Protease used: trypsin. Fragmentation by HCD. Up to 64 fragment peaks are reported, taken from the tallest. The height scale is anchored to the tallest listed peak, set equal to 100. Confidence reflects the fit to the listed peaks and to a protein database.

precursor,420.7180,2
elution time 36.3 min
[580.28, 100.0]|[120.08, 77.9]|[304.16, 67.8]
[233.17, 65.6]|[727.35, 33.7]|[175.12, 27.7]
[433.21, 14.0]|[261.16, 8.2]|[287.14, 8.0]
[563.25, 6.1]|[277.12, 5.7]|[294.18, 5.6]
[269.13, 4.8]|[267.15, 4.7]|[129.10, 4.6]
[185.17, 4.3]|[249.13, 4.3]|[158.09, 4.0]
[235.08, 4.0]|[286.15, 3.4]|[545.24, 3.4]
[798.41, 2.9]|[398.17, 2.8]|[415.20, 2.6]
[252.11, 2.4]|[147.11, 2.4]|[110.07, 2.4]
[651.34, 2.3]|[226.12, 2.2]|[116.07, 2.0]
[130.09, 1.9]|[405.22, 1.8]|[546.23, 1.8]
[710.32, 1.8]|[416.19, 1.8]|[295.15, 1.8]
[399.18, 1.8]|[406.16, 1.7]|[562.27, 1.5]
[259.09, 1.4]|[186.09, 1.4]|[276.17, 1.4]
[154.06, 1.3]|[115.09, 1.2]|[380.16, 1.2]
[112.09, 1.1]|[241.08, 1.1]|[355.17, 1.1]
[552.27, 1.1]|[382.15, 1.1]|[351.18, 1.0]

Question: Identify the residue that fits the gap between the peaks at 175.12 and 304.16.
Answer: gap=129.04; residue=glutamate (E); residue mass=129.04

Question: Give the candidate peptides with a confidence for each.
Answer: LFFEER, probability 99%

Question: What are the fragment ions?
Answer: {"175.12": "y1+", "304.16": "y2+", "433.21": "y3+", "580.28": "y4+", "727.35": "y5+", "261.16": "b2+", "158.09": "y1-NH3+", "286.15": "y2-H2O+", "287.14": "y2-NH3+", "415.20": "y3-H2O+", "562.27": "y4-H2O+", "563.25": "y4-NH3+", "710.32": "y5-NH3+", "233.17": "a2+", "241.08": "int(EE-H2O)", "249.13": "int(FE-CO)", "259.09": "int(EE)", "267.15": "int(FF-CO)", "277.12": "int(FE)", "295.15": "int(FF)", "406.16": "int(FEE)", "112.09": "imm(R-NH3)", "120.08": "imm(F)"}